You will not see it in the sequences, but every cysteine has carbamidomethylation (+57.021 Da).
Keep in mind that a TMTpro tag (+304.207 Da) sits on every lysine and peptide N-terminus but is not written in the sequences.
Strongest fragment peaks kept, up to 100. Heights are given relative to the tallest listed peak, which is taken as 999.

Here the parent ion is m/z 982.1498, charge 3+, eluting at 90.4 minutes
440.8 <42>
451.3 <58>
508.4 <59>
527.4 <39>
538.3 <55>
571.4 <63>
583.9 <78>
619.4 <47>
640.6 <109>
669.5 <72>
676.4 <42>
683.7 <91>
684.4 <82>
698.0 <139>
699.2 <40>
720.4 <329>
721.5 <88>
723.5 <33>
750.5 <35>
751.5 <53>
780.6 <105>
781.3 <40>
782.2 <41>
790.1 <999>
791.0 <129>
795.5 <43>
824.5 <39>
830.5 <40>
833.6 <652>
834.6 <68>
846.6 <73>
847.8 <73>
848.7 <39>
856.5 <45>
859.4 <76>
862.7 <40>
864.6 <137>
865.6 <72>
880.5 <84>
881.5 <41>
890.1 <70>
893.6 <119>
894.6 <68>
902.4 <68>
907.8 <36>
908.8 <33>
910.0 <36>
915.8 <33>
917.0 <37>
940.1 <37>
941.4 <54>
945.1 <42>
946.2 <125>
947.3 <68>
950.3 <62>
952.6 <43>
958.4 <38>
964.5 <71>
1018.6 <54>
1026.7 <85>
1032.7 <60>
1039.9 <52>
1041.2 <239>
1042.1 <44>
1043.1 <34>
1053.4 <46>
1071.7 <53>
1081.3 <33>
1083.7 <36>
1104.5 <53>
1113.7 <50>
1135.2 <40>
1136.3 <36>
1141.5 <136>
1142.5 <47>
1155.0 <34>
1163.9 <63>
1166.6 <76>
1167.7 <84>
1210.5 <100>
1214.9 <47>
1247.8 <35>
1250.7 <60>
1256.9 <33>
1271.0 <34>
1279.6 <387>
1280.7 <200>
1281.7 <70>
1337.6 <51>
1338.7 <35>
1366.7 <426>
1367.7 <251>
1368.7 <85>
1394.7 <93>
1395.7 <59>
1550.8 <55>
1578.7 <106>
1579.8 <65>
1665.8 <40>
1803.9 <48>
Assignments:
451.3 → y1 +K
508.4 → y2 +G
720.4 → y4 +PN(deam)
880.5 → y5 +C
1141.5 → y7 +CT
1337.6 → y9 +PV
1394.7 → y10 +G
698.0 → y10 2+
1578.7 → y12 +PS
790.1 → y12 2+
1665.8 → y13 +S
833.6 → y13 2+
946.2 → y15 2+ +LL
1026.7 → y16 2+ +C
1166.6 → b6
1279.6 → b7 +L
640.6 → b7 2+
1366.7 → b8 +S
1550.8 → b10 +PS
1803.9 → b13 +GPV
902.4 → b13 2+
964.5 → y6-NH3
893.6 → b13-H2O 2+ or b4
1210.5 → b18-H2O 2+ or b18-NH3 2+
721.5 → y4 13C
881.5 → y5 13C
1142.5 → y7 13C
1280.7 → b7 13C
1367.7 → b8 13C
1395.7 → y10 13C
1579.8 → y12 13C
Peptide: CEWLCLLSPSGPVCTCPN(deam)GK (high)
Precursor mass error: +0.9 ppm
Bonds covered: 12 of 19
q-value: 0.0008
Source protein: Prolow-density lipoprotein receptor-related protein 1 (LRP1, Q07954)
Species: Homo sapiens
Neutral mass: 2943.428 Da
Residues whose order the peaks leave open: C1-L4, P9-S10, P12-V13, C14-T15, P17-N18

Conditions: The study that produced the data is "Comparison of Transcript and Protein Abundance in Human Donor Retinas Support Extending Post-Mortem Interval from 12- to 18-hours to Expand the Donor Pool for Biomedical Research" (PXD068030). The sample was sourced from Homo sapiens. The study tested whether extending the post-mortem interval from 12 to 18 hours changes transcript and protein abundance in human donor retinas. Paired eyes from 7 donors were used: the right eye retina was preserved at 12 hours and the left eye at 18 hours. Proteins were measured by TMTpro 16-plex quantitative proteomics, with all samples in one multiplex split into high-pH fractions. The sample: material: retina (macular punch inferior to fovea); mixed in multiplex: post-mortem interval 12 h and 18 h, 7 donors; fraction: high pH fraction 33% acetonitrile. Peptides were generated by digestion with trypsin. The spectra come from Orbitrap Eclipse, and fragmentation was by CID. Fragments were measured at unit resolution, so match them within 0.5 m/z.